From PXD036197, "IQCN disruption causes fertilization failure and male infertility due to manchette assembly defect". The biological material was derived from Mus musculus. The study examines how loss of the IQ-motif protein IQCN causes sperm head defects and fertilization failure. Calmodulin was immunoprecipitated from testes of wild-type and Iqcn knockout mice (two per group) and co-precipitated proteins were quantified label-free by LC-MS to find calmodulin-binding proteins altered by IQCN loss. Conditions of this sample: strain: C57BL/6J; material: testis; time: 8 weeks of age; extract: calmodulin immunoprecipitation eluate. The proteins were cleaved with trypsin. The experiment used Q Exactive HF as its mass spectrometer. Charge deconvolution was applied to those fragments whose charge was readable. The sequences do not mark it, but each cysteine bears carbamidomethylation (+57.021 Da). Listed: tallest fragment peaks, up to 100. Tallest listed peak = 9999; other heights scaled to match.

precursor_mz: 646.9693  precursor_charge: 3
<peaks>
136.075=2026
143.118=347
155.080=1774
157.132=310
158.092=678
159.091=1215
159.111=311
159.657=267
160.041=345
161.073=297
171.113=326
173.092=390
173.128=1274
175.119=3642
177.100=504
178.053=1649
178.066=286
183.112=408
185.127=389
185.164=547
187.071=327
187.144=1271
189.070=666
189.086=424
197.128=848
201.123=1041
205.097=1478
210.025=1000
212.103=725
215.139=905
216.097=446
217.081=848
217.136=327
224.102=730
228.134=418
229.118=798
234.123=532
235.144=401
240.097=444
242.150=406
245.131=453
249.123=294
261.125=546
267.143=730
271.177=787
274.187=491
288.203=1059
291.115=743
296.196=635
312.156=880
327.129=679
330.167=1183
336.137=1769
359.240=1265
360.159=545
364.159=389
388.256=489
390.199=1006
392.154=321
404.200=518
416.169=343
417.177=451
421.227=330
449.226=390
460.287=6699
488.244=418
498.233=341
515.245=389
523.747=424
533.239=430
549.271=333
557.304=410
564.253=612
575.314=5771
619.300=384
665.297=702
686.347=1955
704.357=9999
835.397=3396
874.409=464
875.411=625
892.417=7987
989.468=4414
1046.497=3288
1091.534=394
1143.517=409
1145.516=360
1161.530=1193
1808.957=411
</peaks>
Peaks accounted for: y1 +R = 175.119 | y2 +L = 288.203 | y3 +A = 359.240 | y4 +T = 460.287 | y5 +D = 575.314 | y6 +E = 704.357 | y7 +M = 835.397 | y8 +G = 892.417 | y9 +P = 989.468 | y10 +G = 1046.497 | y10^2 = 523.747 | y11 +D = 1161.530 | b2 +FG = 205.097 | b3 +M = 336.137 | b4 +L = 449.226 | b5 +D = 564.253 | b6 +T = 665.297 | y1-17 = 158.092 | y2-17 = 271.177 | y5-18 = 557.304 | y6-18 = 686.347 | y8-18 = 874.409 | y11-18 = 1143.517 | a2 = 177.100 | a4 = 421.227 | int GP = 155.080 | int AL-28 = 157.132 | int GM-28 = 161.073 | int TA = 173.092 | int AL = 185.127 | int TI-28 = 187.144 | int GM = 189.070 | int DT-28 = 189.086 | int TI-18 = 197.128 | int LD-28 = 201.123 | int GPG = 212.103 | int TI = 215.139 | int DT = 217.081 | int ML-28 = 217.136 | int LD = 229.118 | int ML = 245.131 | int LDT-18 = 312.156 | int DGPG = 327.129 | int LDT = 330.167 | int MLD = 360.159 | int GMLD = 417.177
Shortlist:
1. FGMLDTIDGPGMEDTALR: 0.99
Molecular formula: C82H131N21O29S2 | Share of listed intensity explained: 75% | Order not shown by the fragments: F1-G2